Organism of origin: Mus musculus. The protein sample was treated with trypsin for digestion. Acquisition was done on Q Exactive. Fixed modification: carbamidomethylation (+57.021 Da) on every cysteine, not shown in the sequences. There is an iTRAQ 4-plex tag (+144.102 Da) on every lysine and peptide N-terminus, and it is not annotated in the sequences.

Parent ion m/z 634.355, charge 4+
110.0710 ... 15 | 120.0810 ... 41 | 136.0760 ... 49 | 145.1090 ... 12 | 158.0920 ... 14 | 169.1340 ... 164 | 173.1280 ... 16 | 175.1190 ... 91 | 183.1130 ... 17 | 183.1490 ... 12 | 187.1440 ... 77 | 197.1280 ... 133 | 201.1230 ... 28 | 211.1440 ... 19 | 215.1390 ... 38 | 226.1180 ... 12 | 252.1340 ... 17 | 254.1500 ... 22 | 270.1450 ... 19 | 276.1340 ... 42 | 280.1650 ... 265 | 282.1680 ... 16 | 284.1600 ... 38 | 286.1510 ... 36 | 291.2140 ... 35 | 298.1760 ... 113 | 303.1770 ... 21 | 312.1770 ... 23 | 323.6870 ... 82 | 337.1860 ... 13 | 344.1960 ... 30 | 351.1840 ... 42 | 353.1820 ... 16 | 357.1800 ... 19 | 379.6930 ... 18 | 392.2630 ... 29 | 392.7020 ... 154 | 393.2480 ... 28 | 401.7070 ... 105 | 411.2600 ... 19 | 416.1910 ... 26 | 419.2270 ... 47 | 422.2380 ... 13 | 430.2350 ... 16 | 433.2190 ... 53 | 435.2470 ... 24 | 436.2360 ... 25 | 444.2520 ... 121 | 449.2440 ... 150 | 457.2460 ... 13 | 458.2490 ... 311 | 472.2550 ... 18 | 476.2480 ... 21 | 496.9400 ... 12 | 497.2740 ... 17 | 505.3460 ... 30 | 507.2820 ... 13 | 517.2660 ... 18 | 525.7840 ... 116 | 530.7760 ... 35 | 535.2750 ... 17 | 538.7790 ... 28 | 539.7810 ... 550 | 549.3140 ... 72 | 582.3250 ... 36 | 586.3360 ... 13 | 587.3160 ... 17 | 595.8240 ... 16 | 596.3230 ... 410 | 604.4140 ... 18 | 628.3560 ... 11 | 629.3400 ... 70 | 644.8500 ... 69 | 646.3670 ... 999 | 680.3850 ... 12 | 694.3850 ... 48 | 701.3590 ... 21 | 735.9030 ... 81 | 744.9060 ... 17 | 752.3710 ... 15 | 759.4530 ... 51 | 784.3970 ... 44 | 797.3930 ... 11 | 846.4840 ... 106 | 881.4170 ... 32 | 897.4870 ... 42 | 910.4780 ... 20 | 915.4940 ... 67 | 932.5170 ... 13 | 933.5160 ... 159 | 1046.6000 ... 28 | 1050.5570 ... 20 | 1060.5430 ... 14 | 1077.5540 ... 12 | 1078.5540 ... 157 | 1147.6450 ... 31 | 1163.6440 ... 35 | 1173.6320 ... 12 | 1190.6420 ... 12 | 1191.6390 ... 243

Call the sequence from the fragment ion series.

The 4+ precursor at m/z 634.355 corresponds to a neutral mass of 2533.391 Da.

Take water plus a proton (19.018) as the start and read the y series from the C-terminus:
y1 175.1190: +156.1012 = R
y2 303.1770: +128.0580 = Q
y4 549.3140: +246.1370 = a mass that would fit F + V
y5 646.3670: +97.0530 = P
y6 759.4530: +113.0860 = L/I
y7 846.4840: +87.0310 = S
y8 933.5160: +87.0320 = S
y9 1046.6000: +113.0840 = L/I
y10 1147.6450: +101.0450 = T
Interval from the last y ion to the full peptide (MH+): 1386.75 = an open gap

b-ion ladder, read starting at the N-terminus, from a single proton (1.007):
b1 282.1680: +281.1607 = H with the terminal +144.10
b2 419.2270: +137.0590 = H
b3 476.2480: +57.0210 = G
b5 701.3590: +225.1110 = a mass that would fit P + Q
b7 915.4940: +214.1350 = a mass that would fit L/I + T
b8 1078.5540: +163.0600 = Y
b9 1191.6390: +113.0850 = L/I

Given the precursor mass, the b ion at 1191.6390 and the y ion at 1147.6450 break bonds that are 196.12 apart: a mass that would fit P + V

So far the sequence reads HHG[225.1110][214.1350]YL[196.12]TLSSLP[246.1370]QR, with masses in place of the unread parts. I and L are not distinguished.

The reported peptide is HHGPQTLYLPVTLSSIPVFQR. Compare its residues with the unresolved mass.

225.1110: PQ, 225.111 by calculation
214.1350: TL, 214.132 by calculation
196.12: PV, 196.121 by calculation
246.1370: VF, 246.137 by calculation
Calculated mass 2533.393 Da; observed 2533.391 Da.

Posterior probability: 0.99
Peaks accounted for: 646.3670 (y5); 539.7810 (b8^2); 596.3230 (b9^2); 458.2490 (b7^2); 280.1650 (internal-PVT-H2O); 1191.6390 (b9); 169.1340 (internal-PV-CO); 933.5160 (y8); 1078.5540 (b8); 392.7020 (b6-H2O^2); 449.2440 (b7-H2O^2); 197.1280 (internal-PV); 298.1760 (internal-PVT); 846.4840 (y7); 401.7070 (b6^2); 175.1190 (y1); 323.6870 (y5^2); 735.9030 (b12-H2O^2); 187.1440 (internal-TL-CO); 549.3140 (y4); 629.3400 (y5-NH3); 644.8500 (b10^2); 915.4940 (b7); 433.2190 (y3-NH3); 759.4530 (y6); 136.0760 (Imm-Y); 694.3850 (b11^2); 419.2270 (b2); 784.3970 (b6-H2O); 351.1840 (b5^2); 276.1340 (internal-FQ); 897.4870 (b7-H2O); 120.0810 (Imm-F); 215.1390 (internal-TL); 286.1510 (y2-NH3); 1163.6440 (a9); 530.7760 (b8-H2O^2); 1147.6450 (y10); 344.1960 (internal-PVF); 1046.6000 (y9); 201.1230 (internal-VT); 476.2480 (b3); 303.1770 (y2); 701.3590 (b5); 1050.5570 (a8); 411.2600 (internal-LPVT); 211.1440 (internal-LP); 472.2550 (internal-PVFQ); 744.9060 (b12^2); 497.2740 (b12^3 13C); 183.1130 (internal-VT-H2O); 587.3160 (b9-H2O^2); 173.1280 (internal-VT-CO); 282.1680 (b1); 430.2350 (b10^3); 110.0710 (Imm-H); 1060.5430 (b8-H2O); 158.0920 (y1-NH3); 496.9400 (b12^3); 1173.6320 (b9-H2O); 145.1090 (cleaved tag); 226.1180 (internal-PQ); 183.1490 (internal-LP-CO)